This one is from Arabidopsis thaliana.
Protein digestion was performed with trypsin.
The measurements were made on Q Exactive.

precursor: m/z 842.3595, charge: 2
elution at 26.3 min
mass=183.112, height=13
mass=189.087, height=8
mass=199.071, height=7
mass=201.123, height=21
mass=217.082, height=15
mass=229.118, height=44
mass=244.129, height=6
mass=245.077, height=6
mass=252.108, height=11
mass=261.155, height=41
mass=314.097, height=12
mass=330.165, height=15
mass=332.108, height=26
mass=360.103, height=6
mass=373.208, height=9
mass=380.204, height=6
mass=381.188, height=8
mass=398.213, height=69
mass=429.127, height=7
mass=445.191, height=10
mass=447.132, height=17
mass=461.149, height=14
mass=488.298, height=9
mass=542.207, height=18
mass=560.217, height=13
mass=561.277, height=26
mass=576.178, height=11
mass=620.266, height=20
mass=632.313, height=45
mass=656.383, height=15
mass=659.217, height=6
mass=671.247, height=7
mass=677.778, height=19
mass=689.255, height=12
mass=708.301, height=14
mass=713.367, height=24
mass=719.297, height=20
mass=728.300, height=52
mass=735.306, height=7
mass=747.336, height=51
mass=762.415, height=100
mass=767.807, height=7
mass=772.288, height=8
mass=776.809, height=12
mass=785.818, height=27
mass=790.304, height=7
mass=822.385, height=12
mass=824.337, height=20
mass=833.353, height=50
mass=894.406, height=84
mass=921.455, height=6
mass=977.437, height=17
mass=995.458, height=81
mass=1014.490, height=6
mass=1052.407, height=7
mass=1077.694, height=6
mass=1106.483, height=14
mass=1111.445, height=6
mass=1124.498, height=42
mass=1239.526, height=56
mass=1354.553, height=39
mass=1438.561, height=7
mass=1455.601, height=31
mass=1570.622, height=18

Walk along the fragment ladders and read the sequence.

Precursor: m/z 842.3595; charge: 2+; neutral mass: 1682.704 Da.

y ladder (C-terminus first), start = water + proton (19.018):
y2 261.155: +242.137 = a mass that would fit E + L/I, or K + N
y3 398.213: +137.058 = H
y4 561.277: +163.064 = Y
y5 632.313: +71.036 = A
y6 747.336: +115.023 = D
y7 894.406: +147.070 = F
y8 995.458: +101.052 = T
y9 1124.498: +129.040 = E
y10 1239.526: +115.028 = D
y11 1354.553: +115.027 = D
y12 1455.601: +101.048 = T
y13 1570.622: +115.021 = D
Step from the final y ion to the whole peptide (MH+): 113.09 = L/I

b series, N-terminal end first, starting from the mass of a proton (1.007):
b2 229.118: +228.111 = a mass that would fit D + L/I, or E + V, or M + P
b3 330.165: +101.047 = T
b4 445.191: +115.026 = D
b5 560.217: +115.026 = D
b6 689.255: +129.038 = E
b7 790.304: +101.049 = T
b9 1052.407: +262.103 = a mass that would fit D + F

Together the steps give LDTDDETFDAYH<242.137>, with each open stretch written as its mass. L is written for L/I.

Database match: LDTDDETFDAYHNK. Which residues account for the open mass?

NK accounts for the 242.137 gap (calc. 242.138).
The whole peptide comes to 1682.706 Da, against 1682.704 measured.

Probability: 99%
Labelled peaks:
- 894.406: y7
- 995.458: y8
- 398.213: y3
- 1239.526: y10
- 728.300: y12++
- 747.336: y6
- 833.353: precursor-H2O++
- 632.313: y5
- 229.118: b2
- 1124.498: y9
- 261.155: y2
- 1354.553: y11
- 1455.601: y12
- 785.818: y13++
- 332.108: internal DTD
- 561.277: y4
- 201.123: a2
- 719.297: y12-H2O++
- 620.266: y10++
- 677.778: y11++
- 1570.622: y13
- 542.207: b5-H2O
- 447.132: internal DTDD
- 977.437: y8-H2O
- 217.082: internal DT
- 330.165: b3
- 1106.483: y9-H2O
- 461.149: internal TDDE
- 560.217: b5
- 689.255: b6
- 314.097: internal DTD-H2O
- 776.809: y13-H2O++
- 252.108: internal HN
- 445.191: b4
- 189.087: internal DT-CO
- 381.188: y3-NH3
- 790.304: b7
- 1438.561: y12-NH3
- 199.071: internal DT-H2O
- 671.247: b6-H2O
- 1052.407: b9
- 360.103: internal DDE
- 244.129: y2-NH3
- 245.077: internal DE
- 380.204: y3-H2O